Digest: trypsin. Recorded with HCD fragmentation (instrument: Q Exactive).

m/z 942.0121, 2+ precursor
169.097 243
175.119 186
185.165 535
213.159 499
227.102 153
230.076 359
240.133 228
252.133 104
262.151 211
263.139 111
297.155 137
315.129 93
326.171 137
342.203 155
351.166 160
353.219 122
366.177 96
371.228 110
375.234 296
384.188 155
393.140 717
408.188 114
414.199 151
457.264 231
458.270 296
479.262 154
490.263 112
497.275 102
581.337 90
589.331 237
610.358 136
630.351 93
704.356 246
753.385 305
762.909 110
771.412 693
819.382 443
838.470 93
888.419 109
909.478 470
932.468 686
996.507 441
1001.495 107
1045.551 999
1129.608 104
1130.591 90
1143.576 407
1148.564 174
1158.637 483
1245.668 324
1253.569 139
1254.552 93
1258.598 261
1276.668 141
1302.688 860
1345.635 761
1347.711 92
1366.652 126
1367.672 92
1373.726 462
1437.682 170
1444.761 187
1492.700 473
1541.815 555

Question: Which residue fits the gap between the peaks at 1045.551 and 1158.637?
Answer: The residue matching the gap of 113.086 is leucine or isoleucine (L/I), residue mass 113.084.

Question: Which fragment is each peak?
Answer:
| m/z | ion |
|---|---|
| 175.119 | y1 |
| 262.151 | y2 |
| 375.234 | y3 |
| 490.263 | y4 |
| 589.331 | y5 |
| 704.356 | y6 |
| 819.382 | y7 |
| 932.468 | y8 |
| 1045.551 | y9 |
| 1158.637 | y10 |
| 1245.668 | y11 |
| 1302.688 | y12 |
| 1373.726 | y13 |
| 1444.761 | y14 |
| 1541.815 | y15 |
| 771.412 | y15²⁺ |
| 213.159 | b2 |
| 342.203 | b3 |
| 838.470 | b9 |
| 1276.668 | b13-H2O |
| 185.165 | a2 |
| 169.097 | int PA |
| 227.102 | int EP |
| 240.133 | int PAA |
| 297.155 | int PAAG |
| 326.171 | int VEP |
| 371.228 | int GSII |
| 384.188 | int PAAGS |
| 497.275 | int PAAGSI |

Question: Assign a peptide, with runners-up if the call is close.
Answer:
1. LVEPAAGSIIIDDVDISR - high

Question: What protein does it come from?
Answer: ABC-type xenobiotic transporter (LOC104210647, A0A1U7V817, Nicotiana sylvestris), residues 1322 to 1339; number of other genes with the same peptide: 1.

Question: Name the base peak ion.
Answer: Peak at m/z 1045.551, assigned y9: the last 9 residues (IIDDVDISR), charge 1+.

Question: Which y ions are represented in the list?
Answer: y1, y2, y3, y4, y5, y6, y7, y8, y9, y10, y11, y12, y13, y14 and y15.

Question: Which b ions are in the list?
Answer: b2, b3 and b9.